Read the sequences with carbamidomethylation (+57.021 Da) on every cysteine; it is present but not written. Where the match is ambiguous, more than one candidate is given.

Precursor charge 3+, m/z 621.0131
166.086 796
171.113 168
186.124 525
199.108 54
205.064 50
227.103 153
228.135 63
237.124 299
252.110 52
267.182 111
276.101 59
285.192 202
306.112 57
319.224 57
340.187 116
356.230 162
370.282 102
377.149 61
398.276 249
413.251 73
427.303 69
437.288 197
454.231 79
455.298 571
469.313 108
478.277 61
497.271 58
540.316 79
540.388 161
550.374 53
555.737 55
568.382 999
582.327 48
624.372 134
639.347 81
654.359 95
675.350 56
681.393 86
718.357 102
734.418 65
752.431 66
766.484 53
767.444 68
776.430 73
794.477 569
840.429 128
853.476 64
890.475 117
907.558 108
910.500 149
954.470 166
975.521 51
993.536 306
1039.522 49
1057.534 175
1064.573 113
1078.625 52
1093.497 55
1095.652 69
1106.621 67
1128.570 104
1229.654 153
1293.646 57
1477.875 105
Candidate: AVGKVIPELNGKLTGM(ox)AF
ID confidence: very strong, 99%
Also possible: none
PTMs: oxidation on M16
Elemental formula: C84H141N21O24S
Calculated monoisotopic mass: 1860.0179 Da
Share of listed intensity explained: 73%
Bond coverage: 12 of 17
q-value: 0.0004
Measured neutral mass: 1860.017 Da
Order not shown by the fragments: A1-V2, P7-E8, K12-G15
Peak annotations:
- y1, 166.086
- y2, 237.124
- y8, 840.429
- y9, 954.470
- y12, 1293.646
- b2, 171.113
- b3, 228.135
- b4, 356.230
- b5, 455.298
- b6, 568.382
- b8, 794.477
- b9, 907.558
- b11, 1078.625
- b15, 1477.875
- y8-CH4SO, 776.430
- y9-CH4SO, 890.475
- y12-CH4SO, 1229.654
- b5-H2O, 437.288
- b6-H2O, 550.374
- a5, 427.303
- a6, 540.388
- a8, 766.484
- int(GK), 186.124
- int(PE-CO), 199.108
- int(GM(ox)), 205.064
- int(PE), 227.103
- int(GM(ox)A), 276.101
- int(VGK), 285.192
- int(TGM(ox)), 306.112
- int(IPE), 340.187
- int(TGM(ox)A), 377.149
- int(GKVI), 398.276
- int(LNGK), 413.251
- int(PELN), 454.231
- int(PELNGK), 639.347

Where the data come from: Taxon: Caenorhabditis elegans. The sample: strain: syp-4::ha(ie29); gfp::cosa-1(meIs8); genotype: HA-tagged SYP-4, GFP-tagged COSA-1; material: meiotic nuclei from germline; time: young adult (48 hours after L1); medium: peptone-enriched nematode growth medium with E. coli OP50; treatment: bait: anti-HA antibody (SYP-4::HA); extract: anti-HA immunoprecipitation, in-gel digestion. The digesting enzyme was chymotrypsin.